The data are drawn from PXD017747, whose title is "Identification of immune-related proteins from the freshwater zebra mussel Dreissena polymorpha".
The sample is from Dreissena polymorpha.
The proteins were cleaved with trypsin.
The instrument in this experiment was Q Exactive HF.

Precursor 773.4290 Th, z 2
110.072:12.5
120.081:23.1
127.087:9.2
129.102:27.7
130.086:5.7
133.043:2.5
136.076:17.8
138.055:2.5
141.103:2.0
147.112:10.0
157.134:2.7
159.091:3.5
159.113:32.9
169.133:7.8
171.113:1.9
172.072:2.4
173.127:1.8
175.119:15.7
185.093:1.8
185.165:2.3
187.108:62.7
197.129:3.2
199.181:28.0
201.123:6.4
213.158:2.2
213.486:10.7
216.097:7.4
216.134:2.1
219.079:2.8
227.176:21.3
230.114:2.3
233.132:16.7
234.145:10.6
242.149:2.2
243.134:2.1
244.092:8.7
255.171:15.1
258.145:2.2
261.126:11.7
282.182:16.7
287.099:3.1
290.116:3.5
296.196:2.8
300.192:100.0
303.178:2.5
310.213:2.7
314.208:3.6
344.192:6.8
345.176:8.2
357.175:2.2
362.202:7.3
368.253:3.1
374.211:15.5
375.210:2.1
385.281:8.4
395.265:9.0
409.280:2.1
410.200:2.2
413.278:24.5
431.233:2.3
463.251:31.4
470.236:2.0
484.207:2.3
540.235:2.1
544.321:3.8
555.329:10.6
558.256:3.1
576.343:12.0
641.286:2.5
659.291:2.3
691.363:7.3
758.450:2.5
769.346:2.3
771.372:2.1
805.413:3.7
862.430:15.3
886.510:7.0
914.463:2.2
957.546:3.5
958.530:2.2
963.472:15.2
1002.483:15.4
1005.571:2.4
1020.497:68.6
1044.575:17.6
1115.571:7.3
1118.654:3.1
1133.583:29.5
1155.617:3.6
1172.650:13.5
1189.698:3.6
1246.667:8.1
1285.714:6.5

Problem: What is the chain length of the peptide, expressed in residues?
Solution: Length: 15 residues.

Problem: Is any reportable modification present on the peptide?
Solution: No, nothing to report.

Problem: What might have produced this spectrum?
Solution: SVLLLGTGNDITQSK - 99%

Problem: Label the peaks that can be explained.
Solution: y1-H2O at 129.102 | y1-NH3 at 130.086 | y1 at 147.112 | a2 at 159.113 | int(LG) at 171.113 | int(GN) at 172.072 | int(VL-CO) at 185.165 | b2 at 187.108 | int(LL-CO) at 199.181 | int(VL) at 213.158 | int(QS) at 216.097 | y2-H2O at 216.134 | int(LL) at 227.176 | int(TQ) at 230.114 | y2 at 234.145 | b3-H2O at 282.182 | int(GND) at 287.099 | b3 at 300.192 | y3-H2O at 344.192 | y3-NH3 at 345.176 | y3 at 362.202 | a4 at 385.281 | b4-H2O at 395.265 | b4 at 413.278 | y4 at 463.251 | y6 at 691.363 | y7 at 805.413 | y8 at 862.430 | y9 at 963.472 | y10-H2O at 1002.483 | y10 at 1020.497 | y11-H2O at 1115.571 | y11 at 1133.583 | y12 at 1246.667

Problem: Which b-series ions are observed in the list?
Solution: b2, b3 and b4.

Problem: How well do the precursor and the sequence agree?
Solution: Calculated m/z: 773.4278; error: +1.6 ppm.

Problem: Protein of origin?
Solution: Uncharacterized protein (DPMN_036581, A0A9D4RNZ0), residues 623 to 637.

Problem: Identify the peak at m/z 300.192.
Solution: The ion observed at m/z 300.192 is b3. It represents the first 3 residues (SVL), charge 1+.